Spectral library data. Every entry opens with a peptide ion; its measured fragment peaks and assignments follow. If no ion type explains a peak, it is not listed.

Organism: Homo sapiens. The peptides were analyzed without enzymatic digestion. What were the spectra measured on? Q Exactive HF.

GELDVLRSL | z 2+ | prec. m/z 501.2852
72.081;31(imm(V)) 84.045;13(imm(E-H2O)) 86.097;100(imm(L/I)) 102.055;8(imm(E)) 112.087;2(imm(R-NH3)) 132.102;6(y1)
159.076;28(a2) 187.071;31(b2) 201.122;5(y2-H2O) 219.132;3(y2) 229.117;7(int. LD) 270.191;2(int. LR)
272.160;2(a3) 328.186;2(int. LDV) 375.234;10(y3) 488.316;19(y4) 587.385;25(y5) 702.413;30(y6)
815.497;14(y7)
Reliability: 0.99

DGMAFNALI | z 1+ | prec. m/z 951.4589
86.097;71(imm(L/I)) 87.055;12(imm(N)) 104.053;96(imm(M)) 120.080;43(imm(F)) 245.184;10(y2) 260.105;20(int. GMA)
299.169;29(int. NAL) 304.095;100(b3) 333.154;89(int. AFN) 357.118;13(b4-H2O) 375.129;53(b4) 404.190;28(int. AFNA)
522.197;7(b5) 619.216;22(b6-NH3) 689.266;9(b7-H2O) 690.251;13(b7-NH3) 707.278;27(b7)
Reliability: 0.98